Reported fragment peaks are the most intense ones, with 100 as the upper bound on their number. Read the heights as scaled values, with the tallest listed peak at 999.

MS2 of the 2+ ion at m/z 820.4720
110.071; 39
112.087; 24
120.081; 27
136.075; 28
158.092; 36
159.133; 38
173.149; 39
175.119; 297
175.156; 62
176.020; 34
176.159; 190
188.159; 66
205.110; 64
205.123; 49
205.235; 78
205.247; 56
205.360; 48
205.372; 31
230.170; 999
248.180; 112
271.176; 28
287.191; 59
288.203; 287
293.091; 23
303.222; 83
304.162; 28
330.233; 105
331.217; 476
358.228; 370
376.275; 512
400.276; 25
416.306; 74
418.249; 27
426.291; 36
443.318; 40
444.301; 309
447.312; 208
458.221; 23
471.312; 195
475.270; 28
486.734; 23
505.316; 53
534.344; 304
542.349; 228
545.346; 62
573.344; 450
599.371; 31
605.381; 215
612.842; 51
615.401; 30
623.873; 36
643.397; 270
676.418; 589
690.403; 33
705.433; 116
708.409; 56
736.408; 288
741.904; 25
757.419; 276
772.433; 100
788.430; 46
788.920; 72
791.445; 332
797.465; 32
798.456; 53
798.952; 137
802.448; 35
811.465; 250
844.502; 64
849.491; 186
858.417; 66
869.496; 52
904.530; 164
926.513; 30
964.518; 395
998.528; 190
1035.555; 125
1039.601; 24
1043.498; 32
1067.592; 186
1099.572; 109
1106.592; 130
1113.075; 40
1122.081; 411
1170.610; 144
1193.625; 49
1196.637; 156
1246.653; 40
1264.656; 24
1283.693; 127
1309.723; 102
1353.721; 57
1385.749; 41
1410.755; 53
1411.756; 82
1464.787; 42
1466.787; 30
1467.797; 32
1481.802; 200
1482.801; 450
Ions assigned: 376.275 -> y1; 447.312 -> y2; 534.344 -> y3; 605.381 -> y4; 676.418 -> y5; 791.445 -> y6; 904.530 -> y7; 1067.592 -> y8; 1196.637 -> y9; 1309.723 -> y10; 331.217 -> b1; 444.301 -> b2; 573.344 -> b3; 736.408 -> b4; 849.491 -> b5; 964.518 -> b6; 1035.555 -> b7; 1106.592 -> b8; 1193.625 -> b9; 1264.656 -> b10; 426.291 -> b2-H2O; 1246.653 -> b10-H2O; 303.222 -> a1; 416.306 -> a2; 545.346 -> a3; 708.409 -> a4; 811.465 -> precursor-H2O^2+; 136.075 -> immonium Y; 230.170 -> cleaved tag
First choice: [+229.1629]-TIEYIN[+0.9840]AASAK[+229.1629]
Posterior probability: 0.99
Mods: a TMT 6/10/11-plex tag on the N-terminus, deamidation on N6 and a TMT 6/10/11-plex tag on K11
Error: +3.7 ppm
Intensity explained: 51%
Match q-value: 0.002
Protein: Putative sulfate exporter family transporter (DQK91_12760, A0A6P1ZIS2)
Protein's organism: Oceanidesulfovibrio marinus
Observed mass: 1638.929 Da

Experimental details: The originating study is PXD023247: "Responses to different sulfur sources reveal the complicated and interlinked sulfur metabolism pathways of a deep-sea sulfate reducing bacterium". The sample was taken from Oceanidesulfovibrio marinus. Sample details: run type: fraction series; strain: CS1; material: cells. The enzyme used for digestion was trypsin. Mass spectrometer: Q Exactive Plus. Fragmentation method: HCD.